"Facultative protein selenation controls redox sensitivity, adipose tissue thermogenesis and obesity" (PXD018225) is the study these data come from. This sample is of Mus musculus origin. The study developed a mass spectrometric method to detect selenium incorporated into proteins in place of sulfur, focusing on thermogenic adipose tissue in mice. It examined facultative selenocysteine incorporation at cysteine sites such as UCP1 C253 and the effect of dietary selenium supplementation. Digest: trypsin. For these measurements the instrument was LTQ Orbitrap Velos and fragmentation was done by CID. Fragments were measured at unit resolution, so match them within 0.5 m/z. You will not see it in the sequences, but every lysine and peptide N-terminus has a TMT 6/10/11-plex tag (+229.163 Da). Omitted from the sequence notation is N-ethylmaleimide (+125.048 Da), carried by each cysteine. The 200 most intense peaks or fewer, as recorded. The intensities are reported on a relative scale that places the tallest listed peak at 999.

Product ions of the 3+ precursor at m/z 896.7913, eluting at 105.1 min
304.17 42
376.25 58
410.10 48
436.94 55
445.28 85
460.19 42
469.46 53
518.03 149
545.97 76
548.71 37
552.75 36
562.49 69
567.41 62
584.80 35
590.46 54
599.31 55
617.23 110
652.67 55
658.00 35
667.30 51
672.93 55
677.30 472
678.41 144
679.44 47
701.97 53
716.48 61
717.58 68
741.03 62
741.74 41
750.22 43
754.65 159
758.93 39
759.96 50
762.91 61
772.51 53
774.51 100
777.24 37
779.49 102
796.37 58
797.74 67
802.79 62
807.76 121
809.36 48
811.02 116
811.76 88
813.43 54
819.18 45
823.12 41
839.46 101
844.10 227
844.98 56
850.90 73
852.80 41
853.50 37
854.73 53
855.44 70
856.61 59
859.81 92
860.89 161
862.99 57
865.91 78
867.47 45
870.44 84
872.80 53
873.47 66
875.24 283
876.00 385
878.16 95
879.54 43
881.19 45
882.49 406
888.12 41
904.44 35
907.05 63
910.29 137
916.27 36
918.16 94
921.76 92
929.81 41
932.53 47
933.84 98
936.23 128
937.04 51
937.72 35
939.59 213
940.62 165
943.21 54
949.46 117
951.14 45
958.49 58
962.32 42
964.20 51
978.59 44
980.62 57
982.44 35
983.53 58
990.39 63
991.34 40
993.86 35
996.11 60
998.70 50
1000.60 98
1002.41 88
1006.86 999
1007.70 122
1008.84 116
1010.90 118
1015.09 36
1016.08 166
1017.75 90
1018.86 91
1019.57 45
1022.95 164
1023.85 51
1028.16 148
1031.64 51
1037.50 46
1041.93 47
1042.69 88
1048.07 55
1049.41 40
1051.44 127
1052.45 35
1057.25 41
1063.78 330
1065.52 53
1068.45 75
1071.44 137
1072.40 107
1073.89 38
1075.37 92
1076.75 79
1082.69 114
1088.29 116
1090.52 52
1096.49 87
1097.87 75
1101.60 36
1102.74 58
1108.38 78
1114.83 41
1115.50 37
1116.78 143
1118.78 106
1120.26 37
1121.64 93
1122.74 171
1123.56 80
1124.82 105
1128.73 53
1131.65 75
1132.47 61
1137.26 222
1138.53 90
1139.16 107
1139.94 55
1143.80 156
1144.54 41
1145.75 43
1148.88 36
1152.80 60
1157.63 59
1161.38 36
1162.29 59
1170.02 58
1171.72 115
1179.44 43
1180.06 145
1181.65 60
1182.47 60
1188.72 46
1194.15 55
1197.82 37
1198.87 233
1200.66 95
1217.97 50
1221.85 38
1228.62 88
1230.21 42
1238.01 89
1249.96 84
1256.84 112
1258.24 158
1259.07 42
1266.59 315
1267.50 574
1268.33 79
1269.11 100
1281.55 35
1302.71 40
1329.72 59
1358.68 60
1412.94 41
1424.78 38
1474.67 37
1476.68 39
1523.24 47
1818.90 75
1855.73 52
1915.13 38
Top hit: TNTAVRPYCFIEFDNFIQR
Est. probability: 0.99
Mods: only the fixed ones; Formula: C120[13C]4H183N30[15N]O34S; Monoisotopic mass: 2687.3369 Da; Precursor error: +5.6 ppm; Share of listed intensity explained: 21%; Cleavages seen: 12 of 18; Protein: Vesicle-trafficking protein SEC22a (Sec22a, Q8BH47); Taxon: Mus musculus; Measured neutral mass: 2687.352 Da
Assigned peaks:
- y5, 677.30
- y7, 939.59
- y8, 1068.45
- y9, 1181.65
- y12^2, 860.89
- y17^2, 1122.74
- y18^2, 1180.06
- b2, 445.28
- b4, 617.23
- b5, 716.48
- b10^2, 754.65
- b11^2, 811.02
- b13^2, 949.46
- b14^2, 1006.86
- b15^2, 1063.78
- b16^2, 1137.26
- y8-NH3, 1051.44
- y5 iso1, 678.41
- y8-NH3 iso1, 1052.45